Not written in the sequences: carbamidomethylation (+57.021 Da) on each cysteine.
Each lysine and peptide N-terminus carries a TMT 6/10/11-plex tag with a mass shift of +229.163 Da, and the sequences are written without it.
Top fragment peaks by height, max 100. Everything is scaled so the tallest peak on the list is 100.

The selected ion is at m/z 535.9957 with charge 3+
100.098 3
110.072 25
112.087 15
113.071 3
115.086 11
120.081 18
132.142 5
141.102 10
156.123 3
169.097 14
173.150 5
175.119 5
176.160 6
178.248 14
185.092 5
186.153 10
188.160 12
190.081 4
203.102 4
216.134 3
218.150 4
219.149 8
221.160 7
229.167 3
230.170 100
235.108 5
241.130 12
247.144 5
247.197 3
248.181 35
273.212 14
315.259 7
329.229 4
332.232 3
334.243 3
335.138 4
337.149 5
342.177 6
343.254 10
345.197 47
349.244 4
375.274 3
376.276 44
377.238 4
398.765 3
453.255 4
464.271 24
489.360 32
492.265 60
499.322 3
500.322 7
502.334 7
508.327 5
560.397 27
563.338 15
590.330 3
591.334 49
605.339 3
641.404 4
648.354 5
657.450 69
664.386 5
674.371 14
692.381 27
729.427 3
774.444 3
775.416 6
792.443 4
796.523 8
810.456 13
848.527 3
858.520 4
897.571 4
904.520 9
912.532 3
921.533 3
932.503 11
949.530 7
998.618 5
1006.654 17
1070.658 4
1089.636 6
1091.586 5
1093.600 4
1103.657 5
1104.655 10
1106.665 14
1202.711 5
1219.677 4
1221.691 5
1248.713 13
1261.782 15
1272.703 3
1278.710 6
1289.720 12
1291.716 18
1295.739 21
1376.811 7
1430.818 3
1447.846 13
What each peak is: 376.276 [y1 +K], 489.360 [y2 +L], 560.397 [y3 +A], 657.450 [y4 +P], 329.229 [y4^2+], 508.327 [y7^2+ +TTR], 1261.782 [y9 +FV], 345.197 [b1 +D], 492.265 [b2 +F], 591.334 [b3 +V], 692.381 [b4 +T], 949.530 [b6 +TR], 796.523 [y5-17], 398.765 [y5-17^2+], 897.571 [y6-17], 998.618 [y7-17], 499.322 [y7-18^2+], 674.371 [b4-18], 775.416 [b5-18], 932.503 [b6-17], 464.271 [a2], 563.338 [a3], 664.386 [a4], 921.533 [a6], 141.102 [PA-28 internal], 169.097 [PA internal], 185.092 [TT-18 internal], 203.102 [TT internal], 219.149 [FV-28 internal], 247.144 [FV internal], 112.087 [immonium R-17], 120.081 [immonium F], 230.170 [whole tag]
Peptide candidates: {"DFVTTRPALK": 0.99}
Mass error: -0.2 ppm; Intensity explained: 58%; Bonds covered: 8 of 9; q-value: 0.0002; Stretches of unproven order: T5-R6

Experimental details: Sampled organism(s): Homo sapiens. Experimental condition: material: secretome (cell culture supernatant). Protease: trypsin. Acquisition instrument: Q Exactive.